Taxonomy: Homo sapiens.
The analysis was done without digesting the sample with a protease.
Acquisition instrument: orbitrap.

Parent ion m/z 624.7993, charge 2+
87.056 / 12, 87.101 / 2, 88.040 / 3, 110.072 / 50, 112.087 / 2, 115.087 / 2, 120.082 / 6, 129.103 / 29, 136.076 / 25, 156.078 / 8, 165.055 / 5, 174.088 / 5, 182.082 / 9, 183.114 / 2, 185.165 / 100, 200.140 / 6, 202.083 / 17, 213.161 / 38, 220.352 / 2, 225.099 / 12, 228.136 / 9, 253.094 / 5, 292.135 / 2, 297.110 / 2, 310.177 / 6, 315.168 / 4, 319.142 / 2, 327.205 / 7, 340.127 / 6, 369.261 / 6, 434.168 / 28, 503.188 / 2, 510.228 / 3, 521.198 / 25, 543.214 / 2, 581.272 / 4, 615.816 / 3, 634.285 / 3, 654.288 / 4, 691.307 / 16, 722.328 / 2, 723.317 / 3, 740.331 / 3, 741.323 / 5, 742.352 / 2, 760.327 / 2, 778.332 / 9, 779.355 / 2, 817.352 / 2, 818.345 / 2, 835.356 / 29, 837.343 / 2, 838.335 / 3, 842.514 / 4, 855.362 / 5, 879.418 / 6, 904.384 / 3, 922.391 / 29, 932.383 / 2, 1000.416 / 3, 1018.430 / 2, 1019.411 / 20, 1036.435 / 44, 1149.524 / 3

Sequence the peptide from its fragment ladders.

At charge 2+, a precursor m/z of 624.7993 gives a neutral mass of 1247.584 Da.

The y series goes from the C-terminus, and its starting value is water plus a proton (19.018):
y1 182.082: +163.064 = Y
y2 297.110: +115.028 = D
y3 434.168: +137.058 = H
y4 521.198: +87.030 = S
y5 634.285: +113.087 = L/I
y6 691.307: +57.022 = G
y7 778.332: +87.025 = S
y8 835.356: +57.024 = G
y9 922.391: +87.035 = S
y10 1036.435: +114.044 = N
y11 1149.524: +113.089 = L/I
Final y -> MH+: 99.07 = V

b-ion series, N-terminus onward, starting at 1.007 (a proton):
b2 213.161: +212.154 = a mass that would fit L/I + V
b3 327.205: +114.044 = N

It matches VLNSGSGLSHDY, which is 1247.578 Da by calculation. These steps cannot tell L from I.

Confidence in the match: near certain
Peak identities: 182.082 = y1 | 297.110 = y2 | 434.168 = y3 | 521.198 = y4 | 634.285 = y5 | 691.307 = y6 | 778.332 = y7 | 835.356 = y8 | 922.391 = y9 | 1036.435 = y10 | 1149.524 = y11 | 213.161 = b2 | 327.205 = b3 | 503.188 = y4-H2O | 760.327 = y7-H2O | 817.352 = y8-H2O | 904.384 = y9-H2O | 1018.430 = y10-H2O | 1019.411 = y10-NH3 | 310.177 = b3-NH3 | 185.165 = a2 | 174.088 = NS-CO internal | 200.140 = LN-CO internal | 202.083 = NS internal | 225.099 = SH internal | 228.136 = LN internal | 253.094 = HD internal | 315.168 = LNS internal | 340.127 = SHD internal | 87.056 = Imm-N | 88.040 = Imm-D | 110.072 = Imm-H | 136.076 = Imm-Y